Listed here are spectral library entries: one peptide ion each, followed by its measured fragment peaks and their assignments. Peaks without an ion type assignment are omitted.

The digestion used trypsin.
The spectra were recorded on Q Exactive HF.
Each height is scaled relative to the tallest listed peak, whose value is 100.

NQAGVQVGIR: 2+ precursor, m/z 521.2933
101.071; 12.4 imm(Q) / 158.093; 6.6 y1-NH3 / 175.119; 35.9 y1 / 226.082; 35.0 b2-NH3 / 228.134; 6.2 internal AGV / 243.109; 47.4 b2 / 314.146; 10.8 b3 / 345.224; 21.2 y3 / 444.292; 10.4 y4 / 555.325; 5.5 y5-NH3 /
572.353; 29.3 y5 / 697.360; 28.0 b7 / 728.440; 74.9 y7 / 799.477; 100.0 y8
Reliability: confident

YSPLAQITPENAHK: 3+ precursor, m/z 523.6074
101.071; 10.3 imm(Q) / 110.072; 5.6 imm(H) / 129.102; 13.3 y1-H2O / 130.086; 13.6 y1-NH3 / 136.076; 90.6 imm(Y) / 147.113; 14.6 y1 / 223.108; 59.6 a2 / 251.102; 23.3 b2 / 282.181; 24.1 internal PLA / 284.171; 15.4 y2 /
348.178; 21.2 y6++ / 410.239; 43.3 internal PLAQ / 469.251; 8.7 y4 / 532.276; 9.8 b5 / 549.241; 14.0 internal PENAH / 659.861; 4.9 y12++ / 660.336; 5.4 b6 / 695.346; 100.0 y6 / 796.393; 26.6 y7 / 909.479; 12.8 y8 /
1108.575; 10.4 y10
Reliability: confident

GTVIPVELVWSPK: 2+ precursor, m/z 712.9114
129.102; 7.2 y1-H2O / 130.086; 1.8 y1-NH3 / 141.066; 1.7 b2-H2O / 147.113; 5.7 y1 / 159.076; 4.2 b2 / 169.133; 14.2 internal PV-CO / 173.128; 3.2 internal TV-CO / 183.149; 5.3 internal IP-CO / 185.165; 7.3 internal VI-CO / 197.128; 18.6 internal PV /
201.123; 7.8 internal TV / 211.144; 3.7 internal IP / 213.160; 4.1 internal VI / 215.139; 3.3 internal EL-CO / 226.154; 3.1 y2-H2O / 229.118; 3.8 internal VE / 240.134; 100.0 b3-H2O / 243.134; 3.1 internal EL / 244.165; 11.8 y2 / 258.145; 34.2 b3 /
326.171; 9.1 internal PVE / 331.196; 10.1 y3 / 343.233; 7.5 a4 / 371.229; 4.1 b4 / 439.255; 14.0 internal IPVE / 499.265; 1.7 y4-H2O / 517.276; 16.3 y4 / 527.799; 12.9 y9++ / 538.322; 9.9 internal PVELV / 616.343; 4.5 y5 /
703.910; 2.1 precursor-H2O++ / 724.401; 5.6 internal PVELVW / 729.428; 6.9 y6 / 858.471; 10.8 y7 / 957.544; 5.8 y8 / 1036.579; 3.6 y9-H2O / 1054.592; 86.0 y9 / 1167.683; 3.0 y10
Reliability: confident

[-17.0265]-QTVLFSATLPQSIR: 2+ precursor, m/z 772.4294
101.071; 6.4 imm(Q) / 120.081; 76.0 imm(F) / 173.128; 32.1 internal TV-CO / 175.119; 44.7 y1 / 185.164; 6.6 internal VL-CO / 201.122; 24.8 internal TV / 207.113; 6.5 internal FS-CO / 213.159; 15.9 internal VL / 215.139; 8.2 internal TL / 226.118; 5.8 internal PQ /
233.164; 14.5 internal LF-CO / 235.107; 13.4 internal FS / 261.159; 7.6 internal LF / 294.144; 15.9 b3-H2O / 312.154; 27.8 b3 / 348.191; 7.0 internal LFS / 375.235; 6.5 y3 / 397.243; 37.9 a4 / 425.238; 83.8 b4 / 572.306; 19.0 b5 /
583.320; 9.3 y5-NH3 / 600.344; 100.0 y5 / 659.338; 8.8 b6 / 713.430; 29.0 y6 / 814.478; 49.1 y7 / 885.515; 30.7 y8 / 954.528; 11.1 y9-H2O / 972.545; 99.5 y9 / 1102.591; 16.9 y10-NH3 / 1119.612; 31.3 y10
Reliability: confident